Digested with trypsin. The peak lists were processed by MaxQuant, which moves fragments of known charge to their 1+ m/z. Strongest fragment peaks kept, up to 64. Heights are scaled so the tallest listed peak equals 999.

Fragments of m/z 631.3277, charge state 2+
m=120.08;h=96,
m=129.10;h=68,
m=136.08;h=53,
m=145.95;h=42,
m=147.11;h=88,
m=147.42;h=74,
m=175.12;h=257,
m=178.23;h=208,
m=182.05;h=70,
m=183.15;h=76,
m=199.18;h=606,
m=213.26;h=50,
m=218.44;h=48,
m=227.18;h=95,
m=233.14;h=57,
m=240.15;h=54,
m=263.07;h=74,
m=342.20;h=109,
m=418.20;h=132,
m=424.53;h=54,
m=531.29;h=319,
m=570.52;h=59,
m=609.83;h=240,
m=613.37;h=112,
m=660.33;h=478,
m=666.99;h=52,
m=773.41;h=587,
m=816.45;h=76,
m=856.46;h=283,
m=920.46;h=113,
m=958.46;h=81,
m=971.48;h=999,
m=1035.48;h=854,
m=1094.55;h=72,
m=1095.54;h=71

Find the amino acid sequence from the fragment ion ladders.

The 2+ precursor at m/z 631.3277 corresponds to a neutral mass of 1260.641 Da.

Reading the y ions from the C-terminus, with water plus a proton (19.018) as the start:
y1 175.12: +156.10 = R
y3 418.20: +243.08 = a gap, perhaps D + Q, or E + N
y4 531.29: +113.09 = L/I
y5 660.33: +129.04 = E
y6 773.41: +113.08 = L/I
y7 920.46: +147.05 = M(+15.99)
y8 1035.48: +115.02 = D
Whole peptide (MH+) minus the last y ion: 226.17 = perhaps L/I + L/I

b ions: N-terminus first, starting mass one proton (1.007):
b2 227.18: +226.17 = perhaps L/I + L/I
b3 342.20: +115.02 = D

These steps get as far as [226.17]DM[Oxidation]LEL[243.08]R, leaving the gaps open. L = Leu or Ile.

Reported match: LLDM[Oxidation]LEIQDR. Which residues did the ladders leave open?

LL accounts for the 226.17 gap (calc. 226.168).
QD accounts for the 243.08 gap (calc. 243.086).
Total: 1260.638 Da calculated, 1260.641 Da from the precursor.

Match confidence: 99%
Labelled peaks:
175.12  y1+
199.18  a2+
227.18  b2+
263.07  internal-DM[Oxidation]
342.20  b3+
418.20  y3+
531.29  y4+
660.33  y5+
773.41  y6+
856.46  y7-CH4SO+
920.46  y7+
971.48  y8-CH4SO+
1035.48  y8+